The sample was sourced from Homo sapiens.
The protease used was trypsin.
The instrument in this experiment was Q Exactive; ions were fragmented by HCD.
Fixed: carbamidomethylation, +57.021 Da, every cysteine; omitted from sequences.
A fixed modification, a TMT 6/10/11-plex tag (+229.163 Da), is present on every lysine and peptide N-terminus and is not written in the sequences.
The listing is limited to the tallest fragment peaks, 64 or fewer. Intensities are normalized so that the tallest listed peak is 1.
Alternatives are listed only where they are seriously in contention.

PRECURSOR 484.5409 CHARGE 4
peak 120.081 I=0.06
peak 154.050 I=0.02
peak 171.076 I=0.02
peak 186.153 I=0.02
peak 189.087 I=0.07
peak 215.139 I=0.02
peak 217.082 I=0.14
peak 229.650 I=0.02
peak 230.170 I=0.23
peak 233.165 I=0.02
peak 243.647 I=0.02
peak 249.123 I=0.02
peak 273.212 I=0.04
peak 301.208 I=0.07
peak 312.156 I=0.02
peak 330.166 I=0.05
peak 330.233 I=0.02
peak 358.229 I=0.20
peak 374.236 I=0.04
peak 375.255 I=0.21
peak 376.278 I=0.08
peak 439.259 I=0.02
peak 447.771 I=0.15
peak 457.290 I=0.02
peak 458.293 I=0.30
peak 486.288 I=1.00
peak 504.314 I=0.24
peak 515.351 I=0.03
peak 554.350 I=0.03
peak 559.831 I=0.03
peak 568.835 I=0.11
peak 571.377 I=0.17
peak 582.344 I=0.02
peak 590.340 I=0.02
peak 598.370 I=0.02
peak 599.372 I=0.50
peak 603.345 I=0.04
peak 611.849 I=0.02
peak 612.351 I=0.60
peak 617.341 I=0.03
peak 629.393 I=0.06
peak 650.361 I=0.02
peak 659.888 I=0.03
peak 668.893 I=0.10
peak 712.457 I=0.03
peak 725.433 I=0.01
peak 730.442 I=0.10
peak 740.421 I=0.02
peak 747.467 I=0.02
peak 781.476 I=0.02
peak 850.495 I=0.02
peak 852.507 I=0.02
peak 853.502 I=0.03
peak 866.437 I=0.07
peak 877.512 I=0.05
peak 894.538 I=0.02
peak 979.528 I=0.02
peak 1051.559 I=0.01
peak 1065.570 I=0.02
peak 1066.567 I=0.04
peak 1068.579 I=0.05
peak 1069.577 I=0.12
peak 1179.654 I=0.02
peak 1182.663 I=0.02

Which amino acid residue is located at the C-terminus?
Lysine, symbol K.

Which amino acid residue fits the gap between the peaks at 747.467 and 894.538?
The two peaks differ by 147.071; this matches phenylalanine (F), residue mass 147.068.

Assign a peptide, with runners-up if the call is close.
AGQLLSELFTNRK
Est. probability: 85%
Close rivals: AGQLISELFTNRK 10%

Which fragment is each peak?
[(376.278, "y1"), (747.467, "y4"), (374.236, "y4++"), (894.538, "y5"), (447.771, "y5++"), (504.314, "y6++"), (568.835, "y7++"), (612.351, "y8++"), (668.893, "y9++"), (725.433, "y10++"), (301.208, "b1"), (358.229, "b2"), (486.288, "b3"), (599.372, "b4"), (712.457, "b5"), (515.351, "y2-NH3"), (629.393, "y3-NH3"), (730.442, "y4-NH3"), (877.512, "y5-NH3"), (439.259, "y5-NH3++"), (559.831, "y7-H2O++"), (603.345, "y8-H2O++"), (659.888, "y9-H2O++"), (582.344, "b4-NH3"), (781.476, "b6-H2O"), (273.212, "a1"), (330.233, "a2"), (458.293, "a3"), (571.377, "a4"), (189.087, "internal SE-CO"), (217.082, "internal SE"), (249.123, "internal FT"), (312.156, "internal LSE-H2O"), (330.166, "internal LSE"), (120.081, "Imm-F"), (230.170, "cleaved tag")]

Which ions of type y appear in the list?
y1, y4, y5, y6, y7, y8, y9 and y10.

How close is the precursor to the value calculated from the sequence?
The m/z calculates to 484.5411, so the error is -0.5 ppm.

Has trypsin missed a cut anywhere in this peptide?
It contains 1, located after R12.

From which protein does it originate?
Liver carboxylesterase 1 (CES1, P23141), residues 93 to 105 (other genes whose proteins hold it: 1).